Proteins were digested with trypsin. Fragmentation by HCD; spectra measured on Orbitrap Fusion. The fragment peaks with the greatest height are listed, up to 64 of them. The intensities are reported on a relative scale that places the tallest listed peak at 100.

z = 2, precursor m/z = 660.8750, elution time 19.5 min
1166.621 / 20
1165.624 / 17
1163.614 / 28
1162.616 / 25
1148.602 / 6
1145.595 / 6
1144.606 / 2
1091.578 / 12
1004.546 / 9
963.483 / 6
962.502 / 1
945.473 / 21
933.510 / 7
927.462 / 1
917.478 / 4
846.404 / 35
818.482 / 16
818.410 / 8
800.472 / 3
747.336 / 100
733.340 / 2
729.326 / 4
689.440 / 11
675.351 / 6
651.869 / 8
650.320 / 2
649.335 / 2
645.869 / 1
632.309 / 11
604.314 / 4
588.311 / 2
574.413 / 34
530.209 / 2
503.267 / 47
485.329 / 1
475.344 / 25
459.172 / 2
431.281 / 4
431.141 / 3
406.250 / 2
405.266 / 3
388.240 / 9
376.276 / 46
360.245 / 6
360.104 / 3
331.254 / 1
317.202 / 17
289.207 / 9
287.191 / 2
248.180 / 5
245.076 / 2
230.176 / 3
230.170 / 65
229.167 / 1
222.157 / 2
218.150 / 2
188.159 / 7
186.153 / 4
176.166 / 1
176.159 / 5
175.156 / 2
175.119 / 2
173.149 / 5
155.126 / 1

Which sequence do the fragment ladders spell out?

The precursor, m/z 660.8750 with charge state 2+, has neutral mass 1319.735 Da.

y ladder from the C-terminus, baseline water + proton = 19.018:
y1 376.276: +357.258 = K(+229.16)
y2 475.344: +99.068 = V
y3 574.413: +99.069 = V
y4 689.440: +115.027 = D
y5 818.482: +129.042 = E
y6 933.510: +115.028 = D
y7 1004.546: +71.036 = A
Beyond the last y ion, up to the whole peptide (MH+): 316.20 = S with the terminal +229.16

The b ladder begins at 1.007 (a proton) and is read from the N-terminus:
b1 317.202: +316.195 = S with the terminal +229.16
b2 388.240: +71.038 = A
b3 503.267: +115.027 = D
b4 632.309: +129.042 = E
b5 747.336: +115.027 = D
b6 846.404: +99.068 = V
b7 945.473: +99.069 = V
Delta mass, final b ion to full peptide (MH+ minus water): 357.26 = K(+229.16)

The match is the peptide (tmt)-SADEDVVK(tmt). Its calculated mass is 1319.734 Da.

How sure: 99%
Peak annotations: 230.170 cleaved tag; 245.076 int DE; 289.207 a1; 317.202 b1; 360.104 int DED; 360.245 a2; 376.276 y1; 388.240 b2; 431.141 int ADED; 459.172 int DEDV; 475.344 y2; 503.267 b3; 574.413 y3; 604.314 a4; 632.309 b4; 651.869 precursor-H2O++; 689.440 y4; 729.326 b5-H2O; 747.336 b5; 800.472 y5-H2O; 818.410 a6; 818.482 y5; 846.404 b6; 917.478 a7; 927.462 b7-H2O; 933.510 y6; 945.473 b7; 1004.546 y7